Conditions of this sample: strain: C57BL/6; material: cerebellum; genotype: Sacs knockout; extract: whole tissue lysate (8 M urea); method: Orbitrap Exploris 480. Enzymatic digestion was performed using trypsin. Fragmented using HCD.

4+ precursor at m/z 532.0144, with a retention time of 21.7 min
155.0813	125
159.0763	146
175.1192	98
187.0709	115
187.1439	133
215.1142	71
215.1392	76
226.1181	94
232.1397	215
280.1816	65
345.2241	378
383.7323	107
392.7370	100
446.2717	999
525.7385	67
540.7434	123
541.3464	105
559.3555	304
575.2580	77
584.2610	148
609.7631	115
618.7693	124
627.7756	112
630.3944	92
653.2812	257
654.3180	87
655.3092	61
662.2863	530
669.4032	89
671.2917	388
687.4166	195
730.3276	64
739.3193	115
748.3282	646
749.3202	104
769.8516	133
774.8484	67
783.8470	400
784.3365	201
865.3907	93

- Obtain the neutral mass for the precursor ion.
  2124.028 Da, calculated as (m/z − 1.00728) × 4.

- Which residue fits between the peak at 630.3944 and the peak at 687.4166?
  gap=57.0222; residue=glycine (G); residue mass=57.0215

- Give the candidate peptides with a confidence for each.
  DASPGRGSHSQSSSPGALTLGR
Confidence: 99%
Alternative assignments: none

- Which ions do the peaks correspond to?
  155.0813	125 [internal PG]
159.0763	146 [a2]
175.1192	98 [y1]
187.0709	115 [b2]
187.1439	133 [internal LT-CO]
215.1142	71 [y2-NH3]
215.1392	76 [internal LT]
226.1181	94 [internal PGA]
232.1397	215 [y2]
280.1816	65 [y5(2+)]
345.2241	378 [y3]
383.7323	107 [y8-H2O(2+)]
392.7370	100 [y8(2+)]
446.2717	999 [y4]
525.7385	67 [?]
540.7434	123 [b11(2+)]
541.3464	105 [y5-H2O]
559.3555	304 [y5]
575.2580	77 [b12-H2O(2+)]
584.2610	148 [b12(2+)]
609.7631	115 [?]
618.7693	124 [b13-H2O(2+)]
627.7756	112 [b13(2+)]
630.3944	92 [y6]
653.2812	257 [?]
654.3180	87 [?]
655.3092	61 [?]
662.2863	530 [b14-H2O(2+)]
669.4032	89 [y7-H2O]
671.2917	388 [b14(2+)]
687.4166	195 [y7]
730.3276	64 [?]
739.3193	115 [b16-H2O(2+)]
748.3282	646 [b16(2+)]
749.3202	104 [?]
769.8516	133 [?]
774.8484	67 [b17-H2O(2+)]
783.8470	400 [b17(2+)]
784.3365	201 [?]
865.3907	93 [b9]

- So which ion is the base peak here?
  For m/z 446.2717, the assignment is y4: the last 4 residues (TLGR), charge 1+.